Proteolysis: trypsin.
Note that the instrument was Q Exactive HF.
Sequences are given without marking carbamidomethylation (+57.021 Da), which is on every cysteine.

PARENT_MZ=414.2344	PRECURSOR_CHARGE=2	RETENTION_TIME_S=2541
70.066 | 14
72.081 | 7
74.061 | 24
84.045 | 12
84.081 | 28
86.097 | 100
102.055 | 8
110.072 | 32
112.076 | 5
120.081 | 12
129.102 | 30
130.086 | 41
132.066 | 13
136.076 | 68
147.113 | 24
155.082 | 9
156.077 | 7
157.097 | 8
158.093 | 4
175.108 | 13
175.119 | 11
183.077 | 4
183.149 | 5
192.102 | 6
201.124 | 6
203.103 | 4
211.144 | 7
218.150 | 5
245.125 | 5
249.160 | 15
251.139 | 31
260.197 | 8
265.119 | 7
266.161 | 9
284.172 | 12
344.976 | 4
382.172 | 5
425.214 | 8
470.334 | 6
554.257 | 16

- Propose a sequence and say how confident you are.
  TTDLLHK
Conf.: fairly high

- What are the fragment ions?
  y1+ (147.11) | y2+ (284.17) | b2+ (203.10) | y1-H2O+ (129.10) | y1-NH3+ (130.09) | y2-H2O+ (266.16) | a1+ (74.06) | a2+ (175.11) | Imm-K-NH3 (84.08) | Imm-L/I (86.10) | Imm-H (110.07)